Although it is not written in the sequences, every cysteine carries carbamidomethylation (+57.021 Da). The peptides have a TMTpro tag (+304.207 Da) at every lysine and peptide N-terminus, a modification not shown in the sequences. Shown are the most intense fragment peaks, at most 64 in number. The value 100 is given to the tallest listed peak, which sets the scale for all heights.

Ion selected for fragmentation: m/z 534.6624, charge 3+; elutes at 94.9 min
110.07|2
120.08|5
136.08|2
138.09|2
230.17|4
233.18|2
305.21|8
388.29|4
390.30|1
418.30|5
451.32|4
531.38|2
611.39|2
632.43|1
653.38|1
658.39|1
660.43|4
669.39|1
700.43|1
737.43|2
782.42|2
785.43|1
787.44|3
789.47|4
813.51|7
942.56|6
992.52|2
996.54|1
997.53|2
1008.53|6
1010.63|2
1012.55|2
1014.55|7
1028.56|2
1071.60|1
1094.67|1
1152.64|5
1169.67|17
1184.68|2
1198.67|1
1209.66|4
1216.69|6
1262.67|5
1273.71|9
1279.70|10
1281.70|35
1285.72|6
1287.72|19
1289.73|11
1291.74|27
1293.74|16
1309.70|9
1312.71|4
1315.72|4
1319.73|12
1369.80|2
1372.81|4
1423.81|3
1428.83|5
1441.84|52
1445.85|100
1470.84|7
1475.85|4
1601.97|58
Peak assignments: none made
Candidate sequences: not identified

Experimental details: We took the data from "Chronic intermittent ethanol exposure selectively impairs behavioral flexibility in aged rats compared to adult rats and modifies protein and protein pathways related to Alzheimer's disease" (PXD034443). The sample under study is from Rattus norvegicus. Recorded for this sample: material: hippocampus; time: young adult (8 weeks old at start); tmt mix: ethanol gavage and water gavage rats; fraction: 14. The proteins had been digested by trypsin. The mass spectrometer used for acquisition was Q Exactive HF.